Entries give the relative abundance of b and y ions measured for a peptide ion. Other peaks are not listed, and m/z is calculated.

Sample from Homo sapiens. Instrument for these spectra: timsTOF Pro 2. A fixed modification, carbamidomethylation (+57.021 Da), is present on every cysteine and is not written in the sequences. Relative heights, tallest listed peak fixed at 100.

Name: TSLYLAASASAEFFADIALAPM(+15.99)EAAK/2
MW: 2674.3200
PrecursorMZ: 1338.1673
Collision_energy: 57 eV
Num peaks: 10
465.234 73 b4+
662.318 74 y6+
720.393 74 b7+
733.355 65 y7+
917.476 38 y9+
965.494 34 b10+
1165.573 100 b12+
1216.624 74 y12+
1459.710 27 b14+
1639.804 10 y15+

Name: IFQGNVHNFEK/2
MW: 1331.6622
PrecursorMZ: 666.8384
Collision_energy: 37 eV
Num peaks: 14
261.160 67 b2+
423.224 55 y3+
446.240 43 b4+
537.267 82 y4+
659.351 40 b6+
674.326 62 y5+
773.394 60 y6+
796.410 65 b7+
887.437 46 y7+
910.453 63 b8+
944.458 74 y8+
1072.517 100 y9+
1186.564 37 b10+
1219.585 22 y10+

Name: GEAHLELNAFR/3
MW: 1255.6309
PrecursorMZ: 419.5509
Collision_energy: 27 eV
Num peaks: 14
254.137 40 y4++
322.187 38 y2+
393.224 84 y3+
395.167 29 b4+
500.272 60 y8++
507.267 67 y4+
508.251 48 b5+
535.791 75 y9++
620.352 38 y5+
637.294 65 b6+
749.394 100 y6+
750.378 70 b7+
862.478 30 y7+
864.421 95 b8+

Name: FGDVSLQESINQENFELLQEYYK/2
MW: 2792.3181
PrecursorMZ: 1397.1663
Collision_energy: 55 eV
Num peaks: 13
473.239 35 y3+
602.282 37 y4+
730.341 100 y5+
747.367 36 b7+
843.425 26 y6+
876.410 64 b8+
956.509 37 y7+
963.442 31 b9+
1076.526 24 b10+
1085.551 19 y8+
1190.569 30 b11+
1346.663 10 y10+
1475.705 9 y11+

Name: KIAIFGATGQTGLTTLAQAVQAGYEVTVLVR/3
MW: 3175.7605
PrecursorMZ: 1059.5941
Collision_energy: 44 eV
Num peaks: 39
274.187 7 y2+
387.271 39 y3+
426.307 72 b4+
486.340 44 y4+
573.376 41 b5+
587.388 52 y5+
617.843 95 y11++
629.861 38 b13++
667.377 65 y12++
680.385 68 b14++
686.456 53 y6+
701.434 41 b7+
702.896 49 y13++
730.909 47 b15++
802.444 41 y15++
802.482 57 b8+
815.499 85 y7+
858.986 52 y16++
859.504 37 b9+
886.999 55 b18++
922.517 82 b19++
972.052 47 b20++
978.562 82 y8+
1016.576 53 y19++
1035.583 44 y9+
1036.081 100 b21++
1071.599 60 b22++
1088.610 41 b11+
1100.110 35 b23++
1106.620 45 y10+
1181.642 78 b24++
1234.679 41 y11+
1238.674 6 y24++
1246.163 59 b25++
1258.715 30 b13+
1302.703 39 y26++
1333.747 6 y12+
1359.763 46 b14+
1573.895 8 b16+

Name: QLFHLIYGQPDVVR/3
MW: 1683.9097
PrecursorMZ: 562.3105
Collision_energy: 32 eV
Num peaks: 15
274.187 56 y2+
373.256 51 y3+
376.726 80 b6++
488.283 62 y4+
526.277 68 b4+
585.336 65 y5+
639.361 44 b5+
713.394 9 y6+
722.391 50 y12++
752.445 40 b6+
770.416 95 y7+
915.509 100 b7+
933.479 41 y8+
972.530 68 b8+
1100.589 7 b9+

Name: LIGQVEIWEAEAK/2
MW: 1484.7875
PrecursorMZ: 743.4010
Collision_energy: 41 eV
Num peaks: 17
218.150 26 y2+
284.197 22 b3+
347.193 33 y3+
412.255 17 b4+
418.230 29 y4+
511.324 19 b5+
547.272 43 y5+
640.366 28 b6+
733.352 100 y6+
753.451 9 b7+
846.436 33 y7+
975.478 35 y8+
1068.572 29 b9+
1074.547 41 y9+
1202.605 31 y10+
1259.627 85 y11+
1372.711 24 y12+

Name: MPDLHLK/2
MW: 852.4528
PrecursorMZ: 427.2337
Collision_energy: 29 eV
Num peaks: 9
260.197 34 y2+
344.127 29 b3+
397.256 47 y3+
457.212 19 b4+
510.340 64 y4+
594.270 35 b5+
625.367 84 y5+
707.354 18 b6+
722.420 100 y6+

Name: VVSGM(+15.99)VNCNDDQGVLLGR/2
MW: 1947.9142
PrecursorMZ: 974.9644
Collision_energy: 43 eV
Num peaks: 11
458.309 68 y4+
557.377 79 y5+
589.301 56 b6+
614.398 100 y6+
703.344 74 b7+
742.457 50 y7+
857.484 58 y8+
863.375 84 b8+
1086.554 12 y10+
1360.627 68 y12+
1491.620 44 b14+

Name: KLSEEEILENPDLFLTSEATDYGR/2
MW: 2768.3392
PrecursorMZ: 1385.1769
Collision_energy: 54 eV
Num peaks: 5
682.315 18 y6+
811.358 100 y7+
829.430 45 b7+
1185.600 67 b10+
1584.754 55 y14+

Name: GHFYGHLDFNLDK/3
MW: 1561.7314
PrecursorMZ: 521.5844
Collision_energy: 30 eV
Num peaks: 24
262.140 47 y2+
342.156 45 b3+
350.154 36 b6++
375.224 25 y3+
464.209 70 b8++
489.267 25 y4+
501.256 37 y8++
505.219 38 b4+
529.767 15 y9++
562.241 38 b5+
594.765 45 b10++
611.299 39 y10++
636.335 20 y5+
684.833 53 y11++
699.300 100 b6+
751.362 25 y6+
753.362 18 y12++
812.384 34 b7+
864.446 53 y7+
927.411 28 b8+
1001.505 29 y8+
1058.526 33 y9+
1074.479 31 b9+
1188.522 17 b10+

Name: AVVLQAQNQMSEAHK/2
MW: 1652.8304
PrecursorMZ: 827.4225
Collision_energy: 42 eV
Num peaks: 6
270.181 84 b3+
355.209 100 y3+
944.425 55 y8+
952.521 63 b9+
1271.580 52 y11+
1483.732 64 y13+

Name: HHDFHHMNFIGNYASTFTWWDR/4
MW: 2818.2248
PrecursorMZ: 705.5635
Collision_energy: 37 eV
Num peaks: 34
275.125 24 b2+
290.146 24 y2+
382.180 30 y5++
406.173 43 b6++
455.714 20 y6++
471.693 24 b7++
476.225 32 y3+
506.238 28 y7++
528.714 34 b8++
537.220 24 b4+
585.272 22 y9++
602.249 32 b9++
658.791 27 b10++
662.305 63 y4+
674.279 36 b5+
687.301 76 b11++
744.323 100 b12++
763.352 84 y5+
811.338 30 b6+
825.855 30 b13++
861.373 20 b14++
882.412 14 y14++
904.889 28 b15++
910.421 37 y6+
939.434 13 y15++
942.379 19 b7+
1011.468 21 y7+
1056.422 18 b8+
1098.500 64 y8+
1169.537 32 y9+
1203.490 13 b9+
1316.574 11 b10+
1332.601 7 y10+
1373.596 20 b11+